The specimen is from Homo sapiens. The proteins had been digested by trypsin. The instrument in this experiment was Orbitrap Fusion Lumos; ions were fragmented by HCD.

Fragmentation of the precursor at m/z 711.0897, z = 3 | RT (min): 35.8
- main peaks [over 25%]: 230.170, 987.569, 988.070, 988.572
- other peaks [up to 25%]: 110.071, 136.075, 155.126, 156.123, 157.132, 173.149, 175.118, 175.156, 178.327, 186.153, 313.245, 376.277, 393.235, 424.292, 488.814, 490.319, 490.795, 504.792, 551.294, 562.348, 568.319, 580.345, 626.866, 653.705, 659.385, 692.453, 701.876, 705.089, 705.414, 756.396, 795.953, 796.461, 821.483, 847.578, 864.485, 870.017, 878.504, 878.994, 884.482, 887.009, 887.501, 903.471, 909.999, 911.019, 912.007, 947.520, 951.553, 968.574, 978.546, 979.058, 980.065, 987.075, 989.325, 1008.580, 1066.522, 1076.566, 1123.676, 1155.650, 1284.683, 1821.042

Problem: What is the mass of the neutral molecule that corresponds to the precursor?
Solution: It comes to 2130.247 Da, via (m/z − 1.00728) × 3.

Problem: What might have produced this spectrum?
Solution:
1. (tmt)-YK(tmt)EEFEK(tmt)NK(tmt) - almost certain

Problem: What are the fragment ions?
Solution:
m/z 136.08: imm(Y)
m/z 230.17: intact tag
m/z 376.28: y1
m/z 393.24: b1
m/z 424.29: y3 2+
m/z 488.81: y4 2+
m/z 490.32: y2
m/z 504.79: b4 2+
m/z 562.35: y5 2+
m/z 580.35: y8 3+
m/z 626.87: y6 2+
m/z 705.09: precursor-H2O 3+
m/z 705.41: precursor-NH3 3+
m/z 821.48: b7 2+
m/z 847.58: y3
m/z 870.02: y8 2+
m/z 878.50: b8 2+
m/z 1008.58: b4
m/z 1123.68: y5
m/z 1155.65: b5
m/z 1284.68: b6